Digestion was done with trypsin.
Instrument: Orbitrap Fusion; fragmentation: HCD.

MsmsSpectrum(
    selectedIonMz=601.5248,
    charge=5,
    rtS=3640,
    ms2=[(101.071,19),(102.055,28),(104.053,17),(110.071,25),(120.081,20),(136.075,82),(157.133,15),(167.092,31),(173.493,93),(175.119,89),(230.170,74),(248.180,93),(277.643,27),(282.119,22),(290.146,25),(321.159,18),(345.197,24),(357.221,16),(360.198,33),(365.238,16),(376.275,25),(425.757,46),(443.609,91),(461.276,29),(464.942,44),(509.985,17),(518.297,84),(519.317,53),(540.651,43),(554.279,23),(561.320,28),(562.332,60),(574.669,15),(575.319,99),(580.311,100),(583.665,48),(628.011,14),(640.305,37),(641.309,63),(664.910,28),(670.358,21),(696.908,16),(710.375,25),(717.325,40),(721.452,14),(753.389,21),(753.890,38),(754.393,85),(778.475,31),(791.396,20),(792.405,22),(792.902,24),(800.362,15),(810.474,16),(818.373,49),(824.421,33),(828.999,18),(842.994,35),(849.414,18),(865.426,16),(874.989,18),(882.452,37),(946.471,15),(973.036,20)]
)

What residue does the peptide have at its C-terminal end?
It is arginine (R).

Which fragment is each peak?
y1 = 175.12; y3 = 360.20; y4 = 554.28; y4 2+ = 277.64; y5 = 641.31; y5 2+ = 321.16; y6 = 754.39; y7 = 882.45; b6 2+ = 696.91; b6 3+ = 464.94; b8 2+ = 810.47; b8 3+ = 540.65; b9 2+ = 874.99; b9 3+ = 583.67; b11 3+ = 670.36; y7-NH3 = 865.43; imm. Q = 101.07; imm. E = 102.06; imm. M = 104.05; imm. H = 110.07; cleaved tag = 230.17

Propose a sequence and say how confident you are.
[TMT6plex]-K[TMT6plex]K[TMT6plex]M[Oxidation]EGDLNEMEIQLSH[Carbamidomethyl]ANR
Conf.: 0.90
Alternatives: none in contention

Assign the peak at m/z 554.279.
m/z 554.279 is identified as y4, representing the last 4 residues (HANR), charge 1+.

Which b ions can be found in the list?
b6, b8, b9 and b11.